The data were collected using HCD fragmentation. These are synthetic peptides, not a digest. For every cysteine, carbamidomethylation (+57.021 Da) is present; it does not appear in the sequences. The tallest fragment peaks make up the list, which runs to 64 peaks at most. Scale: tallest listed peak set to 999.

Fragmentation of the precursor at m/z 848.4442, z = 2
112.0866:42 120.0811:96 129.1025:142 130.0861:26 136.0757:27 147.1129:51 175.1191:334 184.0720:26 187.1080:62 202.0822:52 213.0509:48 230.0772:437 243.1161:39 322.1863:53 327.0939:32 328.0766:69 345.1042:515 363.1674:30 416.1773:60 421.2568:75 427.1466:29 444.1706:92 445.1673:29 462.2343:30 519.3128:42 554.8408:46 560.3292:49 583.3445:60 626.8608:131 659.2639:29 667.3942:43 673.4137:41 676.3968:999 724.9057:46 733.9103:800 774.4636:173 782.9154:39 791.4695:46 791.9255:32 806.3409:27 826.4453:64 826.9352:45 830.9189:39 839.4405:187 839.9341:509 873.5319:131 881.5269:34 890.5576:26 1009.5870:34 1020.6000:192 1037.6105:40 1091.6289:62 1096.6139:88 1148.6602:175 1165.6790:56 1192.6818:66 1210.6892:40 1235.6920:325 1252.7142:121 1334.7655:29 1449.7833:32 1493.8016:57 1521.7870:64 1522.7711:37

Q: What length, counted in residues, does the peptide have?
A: A total of 15 residues.

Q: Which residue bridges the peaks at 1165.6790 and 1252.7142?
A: A residue mass of 87.0320, that of serine (S), matches the observed gap of 87.0352.

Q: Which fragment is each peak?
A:
175.1191  y1 +R
322.1863  y2 +F
421.2568  y3 +V
890.5576  y7
519.3128  y8^2 +F
554.8408  y9^2 +A
1165.6790  y10 +G
583.3445  y10^2
1252.7142  y11 +S
626.8608  y11^2
676.3968  y12^2 +V
733.9103  y13^2 +D
230.0772  b2 +ND
345.1042  b3 +D
444.1706  b4 +V
659.2639  b7 +SGA
806.3409  b8 +F
1521.7870  b14
560.3292  y4-17
673.4137  y5-17
774.4636  y6-17
873.5319  y7-17
1020.6000  y8-17
1091.6289  y9-17
1148.6602  y10-17
1235.6920  y11-17
1334.7655  y12-17
667.3942  y12-18^2
1449.7833  y13-17
724.9057  y13-18^2
782.9154  y14-17^2
213.0509  b2-17
327.0939  b3-18
328.0766  b3-17
427.1466  b4-17
202.0822  a2
416.1773  a4
839.4405  precursor-18^2
839.9341  precursor-17^2
187.1080  internal-VS
363.1674  internal-SGAF
112.0866  imm. R-17
120.0811  imm. F

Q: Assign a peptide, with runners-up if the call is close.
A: NDDVSGAFVTLRVFR, high